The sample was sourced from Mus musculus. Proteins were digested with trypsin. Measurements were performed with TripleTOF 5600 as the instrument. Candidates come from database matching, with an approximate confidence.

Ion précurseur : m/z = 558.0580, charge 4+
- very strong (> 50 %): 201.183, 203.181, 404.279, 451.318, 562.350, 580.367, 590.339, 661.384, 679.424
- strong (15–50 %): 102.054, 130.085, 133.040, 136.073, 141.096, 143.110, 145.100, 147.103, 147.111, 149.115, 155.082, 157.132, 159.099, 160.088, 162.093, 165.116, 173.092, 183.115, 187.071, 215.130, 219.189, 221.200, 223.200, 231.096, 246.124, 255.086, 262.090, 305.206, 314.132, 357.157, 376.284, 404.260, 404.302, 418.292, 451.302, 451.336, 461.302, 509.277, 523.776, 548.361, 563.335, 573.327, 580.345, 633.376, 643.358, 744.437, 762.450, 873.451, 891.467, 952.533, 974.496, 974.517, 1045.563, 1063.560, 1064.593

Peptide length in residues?
Its length is 15 residues.

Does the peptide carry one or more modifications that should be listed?
Yes - an iTRAQ 8-plex tag on the N-terminus, carbamidomethylation on C11 and an iTRAQ 8-plex tag on K15.

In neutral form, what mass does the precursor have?
The calculation (m/z − 1.00728) × 4 returns 2228.203 Da.

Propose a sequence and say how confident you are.
#1 (itraq8)-VGEATETALTC(cam)LVEK(itraq8) (confidence 0.99)

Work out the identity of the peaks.
404.279 (b1), 451.318 (y1), 590.339 (b3), 661.384 (b4), 580.367 (y2), 562.350 (a3), 679.424 (y3), 461.302 (b2), 1045.563 (b8-18), 974.517 (b7-18), 102.054 (imm(E)), 563.335 (y2-17), 891.467 (b6), 952.533 (y5), 376.284 (a1), 155.082 (int. AT-18), 173.092 (int. AT), 187.071 (int. GE), 231.096 (int. TE), 1063.560 (b8), 873.451 (b6-18)

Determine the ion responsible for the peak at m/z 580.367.
At m/z 580.367: y2, corresponding to the last 2 residues (EK), charge 1+.

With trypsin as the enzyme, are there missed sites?
No missed sites.

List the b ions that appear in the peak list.
b1, b2, b3, b4, b6 and b8.

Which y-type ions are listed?
y1, y2, y3 and y5.